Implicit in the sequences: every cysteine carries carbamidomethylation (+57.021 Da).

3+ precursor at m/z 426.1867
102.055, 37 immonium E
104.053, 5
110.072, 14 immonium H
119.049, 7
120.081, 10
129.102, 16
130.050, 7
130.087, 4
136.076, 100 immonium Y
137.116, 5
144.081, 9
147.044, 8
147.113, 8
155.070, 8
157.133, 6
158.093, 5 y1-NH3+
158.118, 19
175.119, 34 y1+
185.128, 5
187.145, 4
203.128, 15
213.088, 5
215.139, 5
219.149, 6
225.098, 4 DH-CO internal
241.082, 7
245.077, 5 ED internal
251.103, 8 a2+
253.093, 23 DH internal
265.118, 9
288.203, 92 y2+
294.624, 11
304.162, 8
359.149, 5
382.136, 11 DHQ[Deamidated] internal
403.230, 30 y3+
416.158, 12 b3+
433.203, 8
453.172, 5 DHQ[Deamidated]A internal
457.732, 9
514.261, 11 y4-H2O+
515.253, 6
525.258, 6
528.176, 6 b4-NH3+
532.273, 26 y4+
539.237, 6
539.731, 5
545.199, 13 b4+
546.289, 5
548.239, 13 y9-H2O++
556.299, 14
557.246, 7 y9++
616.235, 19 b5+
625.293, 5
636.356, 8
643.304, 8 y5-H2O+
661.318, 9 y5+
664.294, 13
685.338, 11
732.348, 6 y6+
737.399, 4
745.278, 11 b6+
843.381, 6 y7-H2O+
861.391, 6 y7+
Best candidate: YDHQ[Deamidated]AEEDLR
Estimated confidence: 99%
Modified residues: deamidation on Q4
Molecular formula: C53H77N15O22
Monoisotopic mass: 1275.5368 Da
Bonds covered: 8 of 9
Protein match: Calponin-3 (CNN3, Q15417)
Measured neutral mass: 1275.538 Da
Residues the ladder does not order: D2-H3

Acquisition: Sampled organism(s): Homo sapiens. The sample: material: prostate tissue, FFPE radical prostatectomy; extract: whole cell protein extract, FASP digest; method: super-SILAC spike-in, SAX fractionation, Q Exactive. Digestion of the proteins employed trypsin. Ions fragmented via HCD.